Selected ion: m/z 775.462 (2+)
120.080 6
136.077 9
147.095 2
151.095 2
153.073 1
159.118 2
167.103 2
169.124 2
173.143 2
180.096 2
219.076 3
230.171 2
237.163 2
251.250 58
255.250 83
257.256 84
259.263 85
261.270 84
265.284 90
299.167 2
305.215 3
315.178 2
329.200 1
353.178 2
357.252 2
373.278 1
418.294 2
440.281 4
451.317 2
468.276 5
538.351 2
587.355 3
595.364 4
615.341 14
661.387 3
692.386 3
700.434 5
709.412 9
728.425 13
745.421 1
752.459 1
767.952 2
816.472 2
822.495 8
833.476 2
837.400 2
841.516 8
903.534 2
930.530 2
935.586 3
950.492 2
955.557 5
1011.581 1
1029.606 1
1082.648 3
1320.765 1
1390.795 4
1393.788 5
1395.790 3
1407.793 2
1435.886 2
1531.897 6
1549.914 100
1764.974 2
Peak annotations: 451.317 y1 | 538.351 y2 | 595.364 y3 | 709.412 y4 | 822.495 y5 | 935.586 y6 | 1082.648 y7 | 468.276 b1 | 615.341 b2 | 728.425 b3 | 841.516 b4 | 955.557 b5 | 692.386 y4-NH3 | 440.281 a1 | 587.355 a2 | 700.434 a3 | 1549.914 prec | 120.080 F immonium | 136.077 Y immonium | 305.215 intact tag
Proposed peptides:
* (tmtpro)-YFILNGSK(tmtpro)	0.90
Elemental formula: C61[13C]14H118N12[15N]4O18 | Cleavages seen: 7 of 7 | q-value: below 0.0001 | Neutral mass: 1548.909 Da

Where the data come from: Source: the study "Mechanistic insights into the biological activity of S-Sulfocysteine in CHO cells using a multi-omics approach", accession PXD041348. Sampled organism(s): Cricetulus griseus. Experimental condition: run type: fraction series; strain: CHO-K1 GS; material: cells; extract: tryptic peptides, high pH reversed-phase fraction; fraction: fraction 4. Protease for the digest: trypsin. Instrument | timsTOF Pro.